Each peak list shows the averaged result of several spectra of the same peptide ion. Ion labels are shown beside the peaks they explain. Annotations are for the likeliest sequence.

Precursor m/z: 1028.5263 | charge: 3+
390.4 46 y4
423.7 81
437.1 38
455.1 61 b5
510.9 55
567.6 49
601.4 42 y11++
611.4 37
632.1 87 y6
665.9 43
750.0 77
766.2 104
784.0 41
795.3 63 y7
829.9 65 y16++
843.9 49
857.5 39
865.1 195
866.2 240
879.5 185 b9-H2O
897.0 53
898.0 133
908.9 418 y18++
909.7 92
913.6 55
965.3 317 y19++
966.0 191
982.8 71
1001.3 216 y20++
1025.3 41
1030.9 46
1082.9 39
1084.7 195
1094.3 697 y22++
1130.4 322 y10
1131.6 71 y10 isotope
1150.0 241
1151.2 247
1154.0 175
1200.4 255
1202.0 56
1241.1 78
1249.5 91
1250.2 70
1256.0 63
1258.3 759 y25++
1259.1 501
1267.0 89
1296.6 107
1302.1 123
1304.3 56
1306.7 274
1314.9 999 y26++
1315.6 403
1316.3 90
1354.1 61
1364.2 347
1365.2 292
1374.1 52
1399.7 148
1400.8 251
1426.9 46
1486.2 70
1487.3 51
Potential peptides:
1. VGQAVLDTLEGALSAGDLATAPTHYLEAGSR (confident, 99%)

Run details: Sample: Rattus norvegicus. MS/MS fragmentation: CID. Fragment tolerance: 0.5 m/z.